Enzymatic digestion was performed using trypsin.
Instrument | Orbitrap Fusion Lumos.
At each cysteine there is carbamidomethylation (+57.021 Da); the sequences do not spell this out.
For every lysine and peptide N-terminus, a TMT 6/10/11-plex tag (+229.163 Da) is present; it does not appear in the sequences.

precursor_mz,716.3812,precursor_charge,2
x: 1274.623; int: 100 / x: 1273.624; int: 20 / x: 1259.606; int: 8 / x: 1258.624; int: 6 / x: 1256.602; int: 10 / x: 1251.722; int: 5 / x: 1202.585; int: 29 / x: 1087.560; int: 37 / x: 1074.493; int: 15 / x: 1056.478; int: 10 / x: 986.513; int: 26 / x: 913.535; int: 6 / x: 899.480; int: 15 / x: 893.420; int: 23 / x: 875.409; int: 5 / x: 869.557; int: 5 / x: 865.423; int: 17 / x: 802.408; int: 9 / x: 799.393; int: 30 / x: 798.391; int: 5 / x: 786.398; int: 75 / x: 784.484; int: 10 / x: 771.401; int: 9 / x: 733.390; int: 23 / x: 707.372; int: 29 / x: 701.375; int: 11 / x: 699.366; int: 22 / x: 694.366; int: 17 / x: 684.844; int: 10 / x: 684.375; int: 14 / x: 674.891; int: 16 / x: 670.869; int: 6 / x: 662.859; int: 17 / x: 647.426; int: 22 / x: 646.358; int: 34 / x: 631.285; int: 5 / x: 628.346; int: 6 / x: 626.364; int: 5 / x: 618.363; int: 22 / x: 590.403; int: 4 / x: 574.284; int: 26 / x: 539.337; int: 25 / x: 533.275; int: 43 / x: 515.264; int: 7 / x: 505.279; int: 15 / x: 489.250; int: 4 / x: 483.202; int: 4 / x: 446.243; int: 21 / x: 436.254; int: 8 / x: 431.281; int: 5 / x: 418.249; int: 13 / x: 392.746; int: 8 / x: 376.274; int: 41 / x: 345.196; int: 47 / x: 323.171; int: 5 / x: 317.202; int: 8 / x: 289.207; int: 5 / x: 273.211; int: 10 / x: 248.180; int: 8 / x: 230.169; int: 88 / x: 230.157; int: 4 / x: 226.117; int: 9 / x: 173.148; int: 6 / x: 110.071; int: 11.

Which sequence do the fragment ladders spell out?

The 2+ precursor ion, m/z 716.3812, has neutral mass 1430.748 Da.

y ladder as read from the C-terminus, with water plus a proton (19.018) as the base:
y1 376.274: +357.256 = K(+229.16)
y2 539.337: +163.063 = Y
y3 699.366: +160.029 = C(+57.02)
y4 786.398: +87.032 = S
y5 899.480: +113.082 = L/I
y6 986.513: +87.033 = S
y7 1087.560: +101.047 = T
End of the y ladder to MH+: 344.20 = D with the terminal +229.16

The b series goes from the N-terminus, and its starting value is a proton (1.007):
b1 345.196: +344.189 = D with the terminal +229.16
b2 446.243: +101.047 = T
b3 533.275: +87.032 = S
b4 646.358: +113.083 = L/I
b5 733.390: +87.032 = S
b6 893.420: +160.030 = C(+57.02)
b7 1056.478: +163.058 = Y
The last b ion falls 357.27 short of MH+ minus water, which corresponds to K(+229.16)

Result: DTSISCYK, 1430.748 Da (calculated). The steps do not tell L from I, so the letters chosen there are not shown by the ladders.

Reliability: 99%
What each peak is: 230.17: whole tag | 786.40: y4 | 345.20: b1 | 533.28: b3 | 376.27: y1 | 1087.56: y7 | 646.36: b4 | 707.37: p-H2O²⁺ | 986.51: y6 | 539.34: y2 | 893.42: b6 | 733.39: b5 | 699.37: y3 | 618.36: a4 | 446.24: b2 | 865.42: a6 | 505.28: a3 | 899.48: y5 | 418.25: a2 | 1056.48: b7 | 317.20: a1 | 515.26: b3-H2O | 628.35: b4-H2O | 875.41: b6-H2O